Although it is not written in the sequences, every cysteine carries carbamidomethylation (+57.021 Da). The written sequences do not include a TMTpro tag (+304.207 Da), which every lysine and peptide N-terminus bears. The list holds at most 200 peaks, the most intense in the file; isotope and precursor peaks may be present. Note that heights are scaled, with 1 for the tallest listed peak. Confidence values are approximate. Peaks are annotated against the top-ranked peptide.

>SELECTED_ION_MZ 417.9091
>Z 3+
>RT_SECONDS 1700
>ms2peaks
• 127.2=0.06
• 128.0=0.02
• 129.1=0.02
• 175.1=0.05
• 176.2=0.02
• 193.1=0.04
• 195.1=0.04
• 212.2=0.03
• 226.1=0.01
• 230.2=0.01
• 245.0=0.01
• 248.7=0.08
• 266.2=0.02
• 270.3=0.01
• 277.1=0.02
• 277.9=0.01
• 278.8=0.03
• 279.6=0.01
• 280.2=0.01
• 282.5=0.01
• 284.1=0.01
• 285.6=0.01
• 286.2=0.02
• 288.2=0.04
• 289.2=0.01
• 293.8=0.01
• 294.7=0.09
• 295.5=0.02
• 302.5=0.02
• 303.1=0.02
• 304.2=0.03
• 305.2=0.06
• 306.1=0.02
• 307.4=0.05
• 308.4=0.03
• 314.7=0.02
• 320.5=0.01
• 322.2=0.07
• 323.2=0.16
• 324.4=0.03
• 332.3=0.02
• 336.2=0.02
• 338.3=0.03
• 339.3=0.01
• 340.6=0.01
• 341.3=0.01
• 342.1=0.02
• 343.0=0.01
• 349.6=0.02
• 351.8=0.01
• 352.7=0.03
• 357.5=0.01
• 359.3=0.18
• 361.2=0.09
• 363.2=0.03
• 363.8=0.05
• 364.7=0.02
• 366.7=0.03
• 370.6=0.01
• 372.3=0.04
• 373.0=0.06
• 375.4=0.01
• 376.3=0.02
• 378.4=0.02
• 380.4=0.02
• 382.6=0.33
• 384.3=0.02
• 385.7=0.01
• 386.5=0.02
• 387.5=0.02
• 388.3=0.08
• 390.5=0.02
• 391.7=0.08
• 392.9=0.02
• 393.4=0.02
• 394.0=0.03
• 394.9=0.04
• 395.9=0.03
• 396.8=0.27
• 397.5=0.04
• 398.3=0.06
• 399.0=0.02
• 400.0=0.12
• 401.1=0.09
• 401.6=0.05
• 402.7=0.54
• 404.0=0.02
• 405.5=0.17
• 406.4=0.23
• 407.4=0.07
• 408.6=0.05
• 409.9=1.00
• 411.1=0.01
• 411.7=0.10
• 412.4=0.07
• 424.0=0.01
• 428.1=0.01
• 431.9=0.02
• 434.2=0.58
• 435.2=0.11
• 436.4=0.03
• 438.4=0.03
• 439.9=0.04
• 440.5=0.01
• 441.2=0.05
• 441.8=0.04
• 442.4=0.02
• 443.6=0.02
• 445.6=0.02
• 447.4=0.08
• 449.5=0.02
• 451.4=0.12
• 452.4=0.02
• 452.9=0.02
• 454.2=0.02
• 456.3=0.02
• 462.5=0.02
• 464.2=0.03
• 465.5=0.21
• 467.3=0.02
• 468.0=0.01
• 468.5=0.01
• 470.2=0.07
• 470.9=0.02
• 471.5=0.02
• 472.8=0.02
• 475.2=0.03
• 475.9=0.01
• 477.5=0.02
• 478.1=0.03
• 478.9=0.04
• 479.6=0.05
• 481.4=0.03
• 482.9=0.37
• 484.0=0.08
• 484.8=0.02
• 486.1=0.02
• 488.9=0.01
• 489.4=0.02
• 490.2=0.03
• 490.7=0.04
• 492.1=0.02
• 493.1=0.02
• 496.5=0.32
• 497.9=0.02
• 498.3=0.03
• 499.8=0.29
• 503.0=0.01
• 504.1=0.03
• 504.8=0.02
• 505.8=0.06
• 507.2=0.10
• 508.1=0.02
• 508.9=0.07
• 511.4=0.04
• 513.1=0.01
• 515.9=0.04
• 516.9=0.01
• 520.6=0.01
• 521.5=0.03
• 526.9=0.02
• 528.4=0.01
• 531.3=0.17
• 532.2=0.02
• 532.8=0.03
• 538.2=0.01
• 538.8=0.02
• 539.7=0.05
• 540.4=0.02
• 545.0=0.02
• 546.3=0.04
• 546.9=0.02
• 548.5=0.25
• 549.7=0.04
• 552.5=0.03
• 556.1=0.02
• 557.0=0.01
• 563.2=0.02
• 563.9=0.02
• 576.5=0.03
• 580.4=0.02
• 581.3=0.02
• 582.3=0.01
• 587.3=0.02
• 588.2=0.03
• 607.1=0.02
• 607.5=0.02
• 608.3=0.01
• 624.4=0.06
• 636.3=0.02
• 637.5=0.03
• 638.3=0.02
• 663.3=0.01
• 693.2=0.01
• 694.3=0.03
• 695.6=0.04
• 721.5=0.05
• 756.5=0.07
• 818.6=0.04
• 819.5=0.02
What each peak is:
mz,ion
175.1,y(1)
288.2,y(2)
359.3,y(3)
496.5,y(4)
624.4,y(5)
721.5,y(6)
361.2,y(6)^2
409.9,y(7)^2
434.2,b(1)
531.3,b(2)
756.5,b(4)
482.9,b(6)^2
406.4,a(1)
435.2,b(1) M+1
532.2,b(2) M+1
Interpretation: EPPQHALR, high, 99%
Modified residues: only the fixed ones | Precursor error: -0.1 ppm | Protein's organism: Mus musculus

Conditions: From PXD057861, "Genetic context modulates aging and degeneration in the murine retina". The sample analysed here came from Mus musculus. The protease used was trypsin. Acquired on Orbitrap Eclipse with CID. Fragment masses are of low resolution, good to about 0.5 m/z.